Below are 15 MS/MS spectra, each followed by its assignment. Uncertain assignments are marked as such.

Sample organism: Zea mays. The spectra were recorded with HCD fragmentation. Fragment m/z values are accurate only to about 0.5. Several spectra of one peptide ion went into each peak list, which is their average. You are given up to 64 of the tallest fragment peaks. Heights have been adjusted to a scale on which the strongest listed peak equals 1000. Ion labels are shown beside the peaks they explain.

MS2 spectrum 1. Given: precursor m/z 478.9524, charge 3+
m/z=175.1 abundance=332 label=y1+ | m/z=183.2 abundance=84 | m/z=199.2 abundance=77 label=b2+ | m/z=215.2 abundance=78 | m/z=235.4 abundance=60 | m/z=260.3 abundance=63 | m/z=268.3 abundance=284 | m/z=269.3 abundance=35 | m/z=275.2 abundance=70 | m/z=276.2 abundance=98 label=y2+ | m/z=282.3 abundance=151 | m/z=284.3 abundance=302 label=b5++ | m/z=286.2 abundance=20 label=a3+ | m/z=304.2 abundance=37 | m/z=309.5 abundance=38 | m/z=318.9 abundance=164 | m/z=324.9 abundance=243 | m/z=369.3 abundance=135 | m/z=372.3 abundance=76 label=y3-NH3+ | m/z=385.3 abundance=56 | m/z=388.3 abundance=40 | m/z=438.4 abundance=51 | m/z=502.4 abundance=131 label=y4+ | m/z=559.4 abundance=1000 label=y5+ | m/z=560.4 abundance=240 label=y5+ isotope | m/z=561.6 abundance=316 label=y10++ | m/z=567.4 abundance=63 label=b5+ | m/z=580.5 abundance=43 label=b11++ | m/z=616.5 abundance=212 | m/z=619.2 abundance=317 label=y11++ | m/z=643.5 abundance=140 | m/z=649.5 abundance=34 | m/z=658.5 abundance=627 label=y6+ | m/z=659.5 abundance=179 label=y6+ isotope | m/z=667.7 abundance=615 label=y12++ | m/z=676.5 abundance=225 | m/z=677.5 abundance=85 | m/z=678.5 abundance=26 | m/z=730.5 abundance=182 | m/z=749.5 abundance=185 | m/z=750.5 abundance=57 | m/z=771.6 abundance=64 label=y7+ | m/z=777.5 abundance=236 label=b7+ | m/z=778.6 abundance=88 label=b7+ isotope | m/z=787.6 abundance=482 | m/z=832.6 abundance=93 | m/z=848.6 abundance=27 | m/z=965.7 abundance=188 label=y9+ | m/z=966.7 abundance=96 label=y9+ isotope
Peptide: TPDRPPIVGILTR
Confidence in the match: firm, 99%

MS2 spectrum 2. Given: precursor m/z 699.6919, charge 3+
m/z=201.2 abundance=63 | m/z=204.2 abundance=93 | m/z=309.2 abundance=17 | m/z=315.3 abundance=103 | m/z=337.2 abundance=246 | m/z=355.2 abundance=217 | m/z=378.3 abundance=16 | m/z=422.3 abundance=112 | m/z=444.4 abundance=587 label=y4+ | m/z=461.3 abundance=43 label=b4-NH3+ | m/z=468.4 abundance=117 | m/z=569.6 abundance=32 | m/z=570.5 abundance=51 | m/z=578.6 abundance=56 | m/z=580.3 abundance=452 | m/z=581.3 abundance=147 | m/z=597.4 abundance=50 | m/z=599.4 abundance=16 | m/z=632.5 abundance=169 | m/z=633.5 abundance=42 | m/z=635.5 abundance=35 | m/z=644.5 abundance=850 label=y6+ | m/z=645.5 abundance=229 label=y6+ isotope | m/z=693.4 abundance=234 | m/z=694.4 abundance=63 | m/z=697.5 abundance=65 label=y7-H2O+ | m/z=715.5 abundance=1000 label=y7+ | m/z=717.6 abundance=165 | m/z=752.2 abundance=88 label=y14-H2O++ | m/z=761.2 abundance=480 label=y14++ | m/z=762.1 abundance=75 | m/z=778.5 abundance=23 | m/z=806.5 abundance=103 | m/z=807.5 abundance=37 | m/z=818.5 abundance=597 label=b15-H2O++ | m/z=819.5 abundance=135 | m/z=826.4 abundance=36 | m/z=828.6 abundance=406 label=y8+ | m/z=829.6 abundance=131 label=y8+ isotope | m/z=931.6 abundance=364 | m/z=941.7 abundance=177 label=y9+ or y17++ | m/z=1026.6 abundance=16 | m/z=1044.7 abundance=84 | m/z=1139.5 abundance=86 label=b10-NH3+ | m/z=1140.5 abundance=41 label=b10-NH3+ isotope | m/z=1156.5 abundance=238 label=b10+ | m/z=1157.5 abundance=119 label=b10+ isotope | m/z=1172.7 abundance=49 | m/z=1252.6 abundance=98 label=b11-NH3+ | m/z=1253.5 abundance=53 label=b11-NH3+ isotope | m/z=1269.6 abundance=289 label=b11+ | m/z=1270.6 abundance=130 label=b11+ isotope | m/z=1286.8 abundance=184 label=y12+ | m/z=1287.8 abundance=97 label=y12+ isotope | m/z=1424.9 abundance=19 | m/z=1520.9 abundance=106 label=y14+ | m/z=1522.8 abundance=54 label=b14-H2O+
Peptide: TNDFVPHDDDILASILVGR
Confidence in the match: good, 90%

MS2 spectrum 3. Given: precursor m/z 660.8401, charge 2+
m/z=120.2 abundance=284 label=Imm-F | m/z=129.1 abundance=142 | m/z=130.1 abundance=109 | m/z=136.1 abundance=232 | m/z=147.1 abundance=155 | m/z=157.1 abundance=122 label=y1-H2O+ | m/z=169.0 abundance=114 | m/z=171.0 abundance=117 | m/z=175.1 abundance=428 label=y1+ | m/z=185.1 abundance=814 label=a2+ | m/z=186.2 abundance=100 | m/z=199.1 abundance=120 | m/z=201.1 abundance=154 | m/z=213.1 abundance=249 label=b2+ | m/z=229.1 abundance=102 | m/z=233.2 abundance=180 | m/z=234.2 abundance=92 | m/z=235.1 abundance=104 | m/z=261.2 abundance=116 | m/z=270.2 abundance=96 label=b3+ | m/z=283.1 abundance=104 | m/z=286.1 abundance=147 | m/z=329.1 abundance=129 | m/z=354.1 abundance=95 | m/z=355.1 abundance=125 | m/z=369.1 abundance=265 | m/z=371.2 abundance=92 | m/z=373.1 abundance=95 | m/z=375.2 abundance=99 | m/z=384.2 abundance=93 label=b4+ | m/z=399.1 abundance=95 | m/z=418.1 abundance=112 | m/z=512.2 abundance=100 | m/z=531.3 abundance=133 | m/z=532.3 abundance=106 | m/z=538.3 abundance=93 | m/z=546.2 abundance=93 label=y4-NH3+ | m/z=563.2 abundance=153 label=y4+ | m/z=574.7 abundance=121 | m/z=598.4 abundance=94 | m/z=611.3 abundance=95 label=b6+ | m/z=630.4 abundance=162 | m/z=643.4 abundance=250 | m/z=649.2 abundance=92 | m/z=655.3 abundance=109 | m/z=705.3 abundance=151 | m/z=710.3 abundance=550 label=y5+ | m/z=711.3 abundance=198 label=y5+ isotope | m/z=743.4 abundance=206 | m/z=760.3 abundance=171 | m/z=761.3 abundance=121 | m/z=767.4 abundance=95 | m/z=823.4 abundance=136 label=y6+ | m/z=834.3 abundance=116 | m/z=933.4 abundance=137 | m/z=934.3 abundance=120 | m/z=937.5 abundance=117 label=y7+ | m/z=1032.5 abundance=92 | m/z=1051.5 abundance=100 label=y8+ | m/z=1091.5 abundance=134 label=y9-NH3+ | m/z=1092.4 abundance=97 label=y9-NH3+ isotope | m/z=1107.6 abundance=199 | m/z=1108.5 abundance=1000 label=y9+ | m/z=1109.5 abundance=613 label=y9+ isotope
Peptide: VIGNNIFC[+57.0215]LDR
Confidence in the match: firm, 99%

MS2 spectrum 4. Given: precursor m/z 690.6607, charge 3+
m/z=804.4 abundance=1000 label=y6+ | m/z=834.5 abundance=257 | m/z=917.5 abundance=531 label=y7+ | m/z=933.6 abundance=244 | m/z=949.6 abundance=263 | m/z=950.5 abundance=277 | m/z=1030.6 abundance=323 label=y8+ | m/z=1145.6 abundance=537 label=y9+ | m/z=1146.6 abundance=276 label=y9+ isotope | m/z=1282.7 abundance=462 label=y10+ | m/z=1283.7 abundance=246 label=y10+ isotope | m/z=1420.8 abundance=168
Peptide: TSEGGWGLHDIINQNDWK
Confidence in the match: good, 90%

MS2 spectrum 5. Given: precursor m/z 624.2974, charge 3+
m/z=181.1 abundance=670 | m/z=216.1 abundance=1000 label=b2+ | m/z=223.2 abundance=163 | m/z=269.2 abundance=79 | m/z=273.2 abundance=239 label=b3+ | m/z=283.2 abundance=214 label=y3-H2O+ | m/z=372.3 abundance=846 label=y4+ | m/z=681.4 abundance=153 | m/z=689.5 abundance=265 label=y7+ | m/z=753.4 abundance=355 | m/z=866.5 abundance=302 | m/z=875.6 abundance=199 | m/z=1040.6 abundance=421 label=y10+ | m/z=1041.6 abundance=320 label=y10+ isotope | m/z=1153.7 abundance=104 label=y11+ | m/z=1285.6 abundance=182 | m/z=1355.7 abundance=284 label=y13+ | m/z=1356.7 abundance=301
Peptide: SQGQDSDIHITTTDAPGK
Confidence in the match: good, 90%

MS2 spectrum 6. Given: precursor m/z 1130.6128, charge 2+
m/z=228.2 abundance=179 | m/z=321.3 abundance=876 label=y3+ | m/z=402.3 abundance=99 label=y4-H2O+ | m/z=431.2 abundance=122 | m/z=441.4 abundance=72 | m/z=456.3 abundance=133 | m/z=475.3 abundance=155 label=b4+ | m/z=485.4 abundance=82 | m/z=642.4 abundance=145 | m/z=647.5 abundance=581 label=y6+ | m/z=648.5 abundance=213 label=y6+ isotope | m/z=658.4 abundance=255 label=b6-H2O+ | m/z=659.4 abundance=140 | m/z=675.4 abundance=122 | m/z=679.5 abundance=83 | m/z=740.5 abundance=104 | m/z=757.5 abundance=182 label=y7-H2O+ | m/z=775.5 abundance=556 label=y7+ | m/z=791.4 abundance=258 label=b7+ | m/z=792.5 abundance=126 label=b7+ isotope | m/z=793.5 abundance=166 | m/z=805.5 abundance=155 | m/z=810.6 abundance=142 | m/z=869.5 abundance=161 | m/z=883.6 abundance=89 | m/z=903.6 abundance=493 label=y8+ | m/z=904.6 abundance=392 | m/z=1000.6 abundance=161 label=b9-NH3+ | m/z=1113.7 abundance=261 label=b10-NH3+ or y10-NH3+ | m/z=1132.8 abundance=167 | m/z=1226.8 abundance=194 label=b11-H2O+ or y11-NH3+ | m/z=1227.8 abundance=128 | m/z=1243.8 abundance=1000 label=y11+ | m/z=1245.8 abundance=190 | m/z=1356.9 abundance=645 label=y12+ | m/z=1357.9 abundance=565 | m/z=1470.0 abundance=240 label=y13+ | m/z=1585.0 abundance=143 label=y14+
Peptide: VFLDSNDLLLNLQQLNVSSK
Confidence in the match: good, 90%

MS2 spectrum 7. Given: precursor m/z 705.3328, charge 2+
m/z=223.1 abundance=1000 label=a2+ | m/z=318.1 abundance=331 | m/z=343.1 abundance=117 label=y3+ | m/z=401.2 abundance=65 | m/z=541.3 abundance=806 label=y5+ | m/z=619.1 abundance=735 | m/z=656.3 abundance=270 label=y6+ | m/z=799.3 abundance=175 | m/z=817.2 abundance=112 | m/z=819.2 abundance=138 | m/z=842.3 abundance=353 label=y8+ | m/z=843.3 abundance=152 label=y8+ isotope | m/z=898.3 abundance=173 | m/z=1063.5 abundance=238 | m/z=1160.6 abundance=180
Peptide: SYPGYADDPTVPK
Confidence in the match: good, 90%

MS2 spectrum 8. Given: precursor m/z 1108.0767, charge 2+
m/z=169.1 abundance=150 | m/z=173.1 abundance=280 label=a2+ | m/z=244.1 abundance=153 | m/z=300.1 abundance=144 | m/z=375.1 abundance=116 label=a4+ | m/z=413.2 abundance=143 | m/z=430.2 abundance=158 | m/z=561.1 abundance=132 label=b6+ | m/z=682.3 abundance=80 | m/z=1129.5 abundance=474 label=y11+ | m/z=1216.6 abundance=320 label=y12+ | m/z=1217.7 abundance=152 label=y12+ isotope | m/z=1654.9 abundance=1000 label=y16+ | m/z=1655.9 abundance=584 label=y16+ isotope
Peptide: SIMASAPIPMSPLESLASSAVR
Confidence in the match: tentative, 60%
Not ruled out: anything else (tentative, 40%)

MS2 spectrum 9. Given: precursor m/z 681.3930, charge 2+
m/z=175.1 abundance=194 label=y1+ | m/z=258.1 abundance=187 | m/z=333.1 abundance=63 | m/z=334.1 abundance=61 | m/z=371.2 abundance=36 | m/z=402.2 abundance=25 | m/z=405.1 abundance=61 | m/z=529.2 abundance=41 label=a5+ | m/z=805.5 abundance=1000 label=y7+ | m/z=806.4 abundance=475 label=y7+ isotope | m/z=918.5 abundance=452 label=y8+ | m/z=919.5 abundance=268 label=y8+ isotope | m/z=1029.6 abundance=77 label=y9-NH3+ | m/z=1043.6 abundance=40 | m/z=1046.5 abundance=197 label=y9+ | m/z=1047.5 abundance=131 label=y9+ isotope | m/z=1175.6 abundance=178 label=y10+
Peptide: SVEQLGYIALLR
Confidence in the match: good, 90%

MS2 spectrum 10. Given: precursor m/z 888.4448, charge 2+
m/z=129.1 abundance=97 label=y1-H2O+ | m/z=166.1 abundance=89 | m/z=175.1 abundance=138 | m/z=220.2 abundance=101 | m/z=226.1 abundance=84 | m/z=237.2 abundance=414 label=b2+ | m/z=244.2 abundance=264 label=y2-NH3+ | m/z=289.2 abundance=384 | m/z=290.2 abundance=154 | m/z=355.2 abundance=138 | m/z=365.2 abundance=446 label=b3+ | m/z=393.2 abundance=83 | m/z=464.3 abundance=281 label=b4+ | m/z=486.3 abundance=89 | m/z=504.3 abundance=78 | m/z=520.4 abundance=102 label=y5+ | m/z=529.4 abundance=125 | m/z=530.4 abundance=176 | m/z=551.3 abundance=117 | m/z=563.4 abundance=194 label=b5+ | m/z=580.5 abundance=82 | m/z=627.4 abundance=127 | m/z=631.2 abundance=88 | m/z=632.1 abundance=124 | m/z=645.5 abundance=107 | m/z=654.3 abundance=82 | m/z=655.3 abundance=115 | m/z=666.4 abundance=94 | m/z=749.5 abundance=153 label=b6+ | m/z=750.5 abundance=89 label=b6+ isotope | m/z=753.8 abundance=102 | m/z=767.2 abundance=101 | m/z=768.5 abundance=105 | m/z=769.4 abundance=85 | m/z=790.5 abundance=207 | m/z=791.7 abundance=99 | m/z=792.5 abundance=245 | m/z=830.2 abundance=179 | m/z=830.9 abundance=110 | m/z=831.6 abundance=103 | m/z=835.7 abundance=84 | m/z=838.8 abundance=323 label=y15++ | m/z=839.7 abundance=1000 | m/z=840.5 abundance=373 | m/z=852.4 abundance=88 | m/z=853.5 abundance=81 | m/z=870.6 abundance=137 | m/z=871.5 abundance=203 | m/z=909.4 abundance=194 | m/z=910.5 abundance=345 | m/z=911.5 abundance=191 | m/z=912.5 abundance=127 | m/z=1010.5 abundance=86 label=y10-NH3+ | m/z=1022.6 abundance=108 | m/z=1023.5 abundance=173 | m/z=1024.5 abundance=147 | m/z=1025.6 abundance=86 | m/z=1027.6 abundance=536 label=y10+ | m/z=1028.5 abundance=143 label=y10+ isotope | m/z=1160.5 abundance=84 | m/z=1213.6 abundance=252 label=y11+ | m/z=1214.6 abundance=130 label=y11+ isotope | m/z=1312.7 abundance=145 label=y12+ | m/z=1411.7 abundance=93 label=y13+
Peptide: VHQVVWPGTHDSATNK
Confidence in the match: good, 90%

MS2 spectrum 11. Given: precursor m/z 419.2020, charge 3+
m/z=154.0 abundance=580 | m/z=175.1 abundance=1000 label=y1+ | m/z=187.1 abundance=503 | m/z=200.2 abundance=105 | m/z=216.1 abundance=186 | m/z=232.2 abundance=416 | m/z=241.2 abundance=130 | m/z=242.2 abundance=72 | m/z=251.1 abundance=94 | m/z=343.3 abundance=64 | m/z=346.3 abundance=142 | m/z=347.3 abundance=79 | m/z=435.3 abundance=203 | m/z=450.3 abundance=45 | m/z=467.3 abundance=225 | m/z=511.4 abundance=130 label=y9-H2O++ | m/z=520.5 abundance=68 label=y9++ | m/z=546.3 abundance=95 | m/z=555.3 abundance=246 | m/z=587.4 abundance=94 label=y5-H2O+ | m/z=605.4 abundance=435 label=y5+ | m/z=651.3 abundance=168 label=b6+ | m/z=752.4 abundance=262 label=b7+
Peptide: SEAHEPTIDTR
Confidence in the match: good, 90%

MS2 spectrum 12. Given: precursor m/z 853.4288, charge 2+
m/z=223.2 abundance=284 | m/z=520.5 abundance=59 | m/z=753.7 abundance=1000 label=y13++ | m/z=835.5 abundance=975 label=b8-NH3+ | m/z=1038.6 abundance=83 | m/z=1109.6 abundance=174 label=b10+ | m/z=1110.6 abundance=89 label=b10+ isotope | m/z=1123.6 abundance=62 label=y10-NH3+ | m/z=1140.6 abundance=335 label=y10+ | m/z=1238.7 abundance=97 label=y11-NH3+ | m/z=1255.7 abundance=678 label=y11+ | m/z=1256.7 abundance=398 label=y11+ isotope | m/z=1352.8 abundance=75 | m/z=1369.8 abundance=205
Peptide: TVHIDGTQEQIEHAK
Confidence in the match: good, 90%

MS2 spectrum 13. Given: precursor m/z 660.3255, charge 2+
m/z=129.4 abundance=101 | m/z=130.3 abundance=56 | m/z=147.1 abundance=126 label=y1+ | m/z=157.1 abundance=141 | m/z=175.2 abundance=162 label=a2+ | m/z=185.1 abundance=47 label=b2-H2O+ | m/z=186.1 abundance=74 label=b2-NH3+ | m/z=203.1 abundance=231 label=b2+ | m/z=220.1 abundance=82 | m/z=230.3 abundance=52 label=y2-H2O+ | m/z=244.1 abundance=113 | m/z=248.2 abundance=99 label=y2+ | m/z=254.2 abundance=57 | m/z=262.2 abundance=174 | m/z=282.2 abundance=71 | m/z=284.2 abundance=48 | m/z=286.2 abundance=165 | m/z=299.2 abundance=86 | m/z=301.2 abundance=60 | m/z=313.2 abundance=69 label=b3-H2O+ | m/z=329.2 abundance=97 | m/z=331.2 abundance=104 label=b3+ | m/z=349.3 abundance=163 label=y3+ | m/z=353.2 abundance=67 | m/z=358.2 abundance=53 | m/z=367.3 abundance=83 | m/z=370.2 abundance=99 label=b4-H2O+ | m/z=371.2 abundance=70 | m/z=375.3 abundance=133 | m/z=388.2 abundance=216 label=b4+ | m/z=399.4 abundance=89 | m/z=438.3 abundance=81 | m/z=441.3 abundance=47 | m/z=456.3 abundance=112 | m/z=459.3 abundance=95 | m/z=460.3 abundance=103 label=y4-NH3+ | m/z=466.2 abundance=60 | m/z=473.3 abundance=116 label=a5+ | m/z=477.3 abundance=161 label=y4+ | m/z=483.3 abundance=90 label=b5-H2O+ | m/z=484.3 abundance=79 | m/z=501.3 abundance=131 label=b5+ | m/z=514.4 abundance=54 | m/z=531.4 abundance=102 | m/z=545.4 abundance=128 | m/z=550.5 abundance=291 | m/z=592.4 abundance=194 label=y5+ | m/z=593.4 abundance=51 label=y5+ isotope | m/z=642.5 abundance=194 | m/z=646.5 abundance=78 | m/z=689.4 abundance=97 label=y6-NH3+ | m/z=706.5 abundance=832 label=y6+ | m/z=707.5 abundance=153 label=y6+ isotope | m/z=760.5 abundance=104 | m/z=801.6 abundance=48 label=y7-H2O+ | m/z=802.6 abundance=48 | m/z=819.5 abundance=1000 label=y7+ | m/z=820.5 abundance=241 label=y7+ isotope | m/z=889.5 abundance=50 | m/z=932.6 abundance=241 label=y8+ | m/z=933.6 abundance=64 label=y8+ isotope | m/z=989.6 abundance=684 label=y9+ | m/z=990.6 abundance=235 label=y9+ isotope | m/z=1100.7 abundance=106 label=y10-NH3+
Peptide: SDQGLINDQTTK
Confidence in the match: firm, 99%

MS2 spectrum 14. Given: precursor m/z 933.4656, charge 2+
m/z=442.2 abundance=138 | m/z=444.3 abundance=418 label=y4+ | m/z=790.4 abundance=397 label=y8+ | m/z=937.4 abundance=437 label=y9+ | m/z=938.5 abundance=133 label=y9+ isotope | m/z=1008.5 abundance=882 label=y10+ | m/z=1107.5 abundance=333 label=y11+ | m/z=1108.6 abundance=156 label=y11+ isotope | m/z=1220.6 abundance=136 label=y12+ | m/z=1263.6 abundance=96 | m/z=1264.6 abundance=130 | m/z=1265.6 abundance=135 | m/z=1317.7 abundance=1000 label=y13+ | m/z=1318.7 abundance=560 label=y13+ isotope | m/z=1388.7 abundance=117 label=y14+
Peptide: TSSSDAPLVAFGSSDGVIR
Confidence in the match: good, 90%

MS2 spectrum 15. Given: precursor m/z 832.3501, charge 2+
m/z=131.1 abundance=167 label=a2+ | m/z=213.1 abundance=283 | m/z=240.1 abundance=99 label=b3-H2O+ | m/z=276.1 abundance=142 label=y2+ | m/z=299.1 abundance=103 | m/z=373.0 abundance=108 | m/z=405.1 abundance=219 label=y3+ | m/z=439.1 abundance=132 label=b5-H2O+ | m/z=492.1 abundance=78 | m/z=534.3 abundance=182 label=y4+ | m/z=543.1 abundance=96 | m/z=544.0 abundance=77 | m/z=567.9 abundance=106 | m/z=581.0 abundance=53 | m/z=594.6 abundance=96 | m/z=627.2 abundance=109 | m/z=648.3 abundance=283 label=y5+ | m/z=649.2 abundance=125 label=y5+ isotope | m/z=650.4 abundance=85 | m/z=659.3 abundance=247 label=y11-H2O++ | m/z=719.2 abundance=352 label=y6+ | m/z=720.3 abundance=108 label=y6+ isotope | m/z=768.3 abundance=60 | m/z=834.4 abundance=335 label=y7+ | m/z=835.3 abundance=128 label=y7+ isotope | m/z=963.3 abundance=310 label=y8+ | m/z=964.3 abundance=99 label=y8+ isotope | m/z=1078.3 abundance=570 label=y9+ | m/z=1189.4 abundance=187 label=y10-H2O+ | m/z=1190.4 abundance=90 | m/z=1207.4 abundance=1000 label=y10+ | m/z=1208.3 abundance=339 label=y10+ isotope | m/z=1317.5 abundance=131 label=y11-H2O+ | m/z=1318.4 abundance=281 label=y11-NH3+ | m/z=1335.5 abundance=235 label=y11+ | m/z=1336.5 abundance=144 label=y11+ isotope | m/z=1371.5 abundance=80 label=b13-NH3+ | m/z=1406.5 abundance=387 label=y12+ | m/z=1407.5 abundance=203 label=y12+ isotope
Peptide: SAVAQEDEDANEEEK
Confidence in the match: firm, 99%